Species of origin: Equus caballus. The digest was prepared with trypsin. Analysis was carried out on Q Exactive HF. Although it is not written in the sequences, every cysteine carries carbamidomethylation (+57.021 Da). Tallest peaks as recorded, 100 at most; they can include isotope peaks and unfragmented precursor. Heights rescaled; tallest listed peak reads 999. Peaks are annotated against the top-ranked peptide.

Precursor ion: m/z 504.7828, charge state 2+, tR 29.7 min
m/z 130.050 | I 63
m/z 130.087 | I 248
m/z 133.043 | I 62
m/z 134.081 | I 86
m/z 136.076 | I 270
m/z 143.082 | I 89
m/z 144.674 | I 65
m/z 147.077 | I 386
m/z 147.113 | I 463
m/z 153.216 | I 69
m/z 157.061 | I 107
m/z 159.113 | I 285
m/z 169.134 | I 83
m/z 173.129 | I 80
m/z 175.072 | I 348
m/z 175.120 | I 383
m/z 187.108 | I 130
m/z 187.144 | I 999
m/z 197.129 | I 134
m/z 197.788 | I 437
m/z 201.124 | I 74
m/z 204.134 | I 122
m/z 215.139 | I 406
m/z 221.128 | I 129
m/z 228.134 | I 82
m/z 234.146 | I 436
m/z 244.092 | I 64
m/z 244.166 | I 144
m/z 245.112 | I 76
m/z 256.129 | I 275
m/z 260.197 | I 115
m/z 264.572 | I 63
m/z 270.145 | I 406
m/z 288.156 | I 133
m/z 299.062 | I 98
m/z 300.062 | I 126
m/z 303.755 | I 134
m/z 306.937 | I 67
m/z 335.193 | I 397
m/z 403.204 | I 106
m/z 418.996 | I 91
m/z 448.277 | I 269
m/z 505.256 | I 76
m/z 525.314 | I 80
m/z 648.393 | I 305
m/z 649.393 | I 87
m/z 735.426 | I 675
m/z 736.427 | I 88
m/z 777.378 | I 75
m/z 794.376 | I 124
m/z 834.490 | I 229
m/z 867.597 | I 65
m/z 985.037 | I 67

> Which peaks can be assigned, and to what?
130.087 → y1-NH3
147.077 → a2
147.113 → y1
157.061 → b2-H2O
159.113 → int. SV-CO
173.129 → int. TV-CO
175.072 → b2
187.108 → int. SV
187.144 → int. LT-CO
197.129 → int. LT-H2O
201.124 → int. TV
215.139 → int. LT
234.146 → y2
256.129 → b3-H2O
270.145 → int. VST-H2O
288.156 → int. VST
335.193 → y3
448.277 → y4
648.393 → y6
649.393 → y6 isotope
735.426 → y7
736.427 → y7 isotope
834.490 → y8

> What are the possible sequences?
SSVSTVLTSK
Reliability: 0.99

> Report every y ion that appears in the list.
y1, y2, y3, y4, y6, y7 and y8.

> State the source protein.
Hemoglobin subunit alpha (HBA, P01958), residues 131 to 140; it is shared, with other genes numbering 1.

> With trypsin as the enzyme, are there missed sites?
No site was missed.

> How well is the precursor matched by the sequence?
m/z (calc) = 504.7822; error = +1.1 ppm.